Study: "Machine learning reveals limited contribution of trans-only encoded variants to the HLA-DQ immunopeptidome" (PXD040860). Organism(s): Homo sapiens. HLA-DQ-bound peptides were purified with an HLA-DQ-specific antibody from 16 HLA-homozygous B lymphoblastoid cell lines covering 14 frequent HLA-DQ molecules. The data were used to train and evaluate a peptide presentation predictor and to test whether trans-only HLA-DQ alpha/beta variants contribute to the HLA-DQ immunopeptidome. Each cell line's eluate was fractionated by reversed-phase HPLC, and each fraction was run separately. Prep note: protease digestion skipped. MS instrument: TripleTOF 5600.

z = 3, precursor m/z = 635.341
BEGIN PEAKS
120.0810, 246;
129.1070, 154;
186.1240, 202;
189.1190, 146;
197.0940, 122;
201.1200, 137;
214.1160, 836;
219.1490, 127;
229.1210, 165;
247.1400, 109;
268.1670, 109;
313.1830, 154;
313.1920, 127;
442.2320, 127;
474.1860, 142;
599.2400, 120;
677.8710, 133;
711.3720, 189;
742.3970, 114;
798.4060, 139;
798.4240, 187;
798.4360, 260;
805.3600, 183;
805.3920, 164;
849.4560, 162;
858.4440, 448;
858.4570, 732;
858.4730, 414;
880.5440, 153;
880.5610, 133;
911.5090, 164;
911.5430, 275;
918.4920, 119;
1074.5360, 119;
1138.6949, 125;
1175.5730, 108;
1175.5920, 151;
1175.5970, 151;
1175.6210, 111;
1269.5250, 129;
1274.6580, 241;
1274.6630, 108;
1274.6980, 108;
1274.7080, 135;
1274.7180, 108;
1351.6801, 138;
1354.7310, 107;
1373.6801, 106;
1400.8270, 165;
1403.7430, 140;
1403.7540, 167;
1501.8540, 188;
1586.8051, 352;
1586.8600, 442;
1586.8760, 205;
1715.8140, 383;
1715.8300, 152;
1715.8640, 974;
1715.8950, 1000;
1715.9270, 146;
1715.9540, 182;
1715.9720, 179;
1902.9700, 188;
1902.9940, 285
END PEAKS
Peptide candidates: {"VNVEVTRIKVFDADEIG": "99%"}
Calculated monoisotopic mass: 1903.0051 Da
Share of listed intensity explained: 33%
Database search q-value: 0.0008
Protein: Desmoglein-2 (DSG2, Q14126)
Measured neutral mass: 1903.001 Da
Fragment ions:
120.0810 → imm F
186.1240 → a2
197.0940 → b2-NH3
214.1160 → b2
313.1830 → b3
442.2320 → b4
798.4360 → b7
849.4560 → b15-H2O^2
858.4570 → b15^2
911.5430 → b8
1138.6949 → b10
1586.8600 → b14
1715.8950 → b15